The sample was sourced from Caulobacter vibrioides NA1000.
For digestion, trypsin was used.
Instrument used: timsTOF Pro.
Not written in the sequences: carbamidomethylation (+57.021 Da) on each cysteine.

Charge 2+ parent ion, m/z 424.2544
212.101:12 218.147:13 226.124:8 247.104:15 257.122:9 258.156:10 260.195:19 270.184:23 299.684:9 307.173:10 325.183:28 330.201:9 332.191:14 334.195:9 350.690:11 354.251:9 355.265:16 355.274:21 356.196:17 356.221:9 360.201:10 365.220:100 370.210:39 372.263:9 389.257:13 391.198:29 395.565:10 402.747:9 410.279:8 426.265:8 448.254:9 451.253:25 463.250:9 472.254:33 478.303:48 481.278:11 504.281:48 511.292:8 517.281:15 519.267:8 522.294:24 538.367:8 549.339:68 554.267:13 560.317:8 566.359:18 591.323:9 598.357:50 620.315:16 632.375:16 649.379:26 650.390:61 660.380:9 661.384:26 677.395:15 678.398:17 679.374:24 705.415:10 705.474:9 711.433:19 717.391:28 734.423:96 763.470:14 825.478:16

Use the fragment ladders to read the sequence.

The precursor at m/z 424.2544, charge 2+, has a neutral mass of 846.494 Da.

y ladder, starting at 19.018 for water plus a proton, read from the C-terminus:
y2 218.147: +199.129 = a gap consistent with A + K
y3 365.220: +147.073 = F
y4 478.303: +113.083 = L/I
y5 549.339: +71.036 = A
y6 677.395: +128.056 = Q
y7 734.423: +57.028 = G
The last y ion falls 113.08 short of MH+, which corresponds to L/I

Sequence with mass gaps: LGQALF[gap 199.129]. I and L are not distinguished.

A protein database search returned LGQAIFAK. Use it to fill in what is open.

199.129 = AK (calculated 199.132)
Whole peptide: calculated 846.496 Da, measured 846.494.

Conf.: almost certain
Interpreted peaks: 218.147 -> y2, 257.122 -> int(GQA), 365.220 -> y3, 370.210 -> b4, 478.303 -> y4, 549.339 -> y5, 660.380 -> y6-17, 677.395 -> y6, 717.391 -> y7-17, 734.423 -> y7